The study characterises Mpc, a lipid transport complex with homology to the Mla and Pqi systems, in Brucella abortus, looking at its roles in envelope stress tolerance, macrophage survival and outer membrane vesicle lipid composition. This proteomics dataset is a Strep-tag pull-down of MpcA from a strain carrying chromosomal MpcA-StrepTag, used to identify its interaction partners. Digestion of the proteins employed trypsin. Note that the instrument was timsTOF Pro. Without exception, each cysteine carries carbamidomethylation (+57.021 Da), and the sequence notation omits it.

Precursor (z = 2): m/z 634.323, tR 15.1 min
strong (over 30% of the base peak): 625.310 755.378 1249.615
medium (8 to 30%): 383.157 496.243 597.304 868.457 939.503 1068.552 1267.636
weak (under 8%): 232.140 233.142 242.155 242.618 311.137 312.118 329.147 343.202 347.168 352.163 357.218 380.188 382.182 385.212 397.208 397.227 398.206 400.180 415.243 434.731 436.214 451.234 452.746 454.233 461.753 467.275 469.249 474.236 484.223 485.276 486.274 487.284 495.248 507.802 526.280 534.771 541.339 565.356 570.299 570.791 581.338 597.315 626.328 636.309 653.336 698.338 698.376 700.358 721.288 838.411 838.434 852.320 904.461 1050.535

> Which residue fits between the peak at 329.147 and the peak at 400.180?
The observed gap, 71.033, agrees with the residue mass of alanine (A), 71.037.

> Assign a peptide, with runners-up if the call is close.
1. QAEAIGTLHDGR | 0.99

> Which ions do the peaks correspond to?
  755.378 y_7
  625.310 parent-H2O 2+
  1267.636 parent
  868.457 y_8
  939.503 y_9
  383.157 b_4-NH3
  1068.552 y_10
  496.243 b_5-NH3
  329.147 b_3
  400.180 b_4
  347.168 y_3
  434.731 y_8 2+
  570.299 b_6
  495.248 b_5-H2O
  653.336 b_7-H2O
  534.771 y_10 2+
  597.315 y_5
  312.118 b_3-NH3
  484.223 y_4
  232.140 y_2
  904.461 b_9-NH3
  1050.535 y_10-H2O
  311.137 b_3-H2O

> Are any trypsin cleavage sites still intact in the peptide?
Count: 0.

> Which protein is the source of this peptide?
2-oxoisovalerate dehydrogenase subunit alpha (BruAb2_0700, Q577S7), residues 356 to 367.

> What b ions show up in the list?
b3, b4 and b6.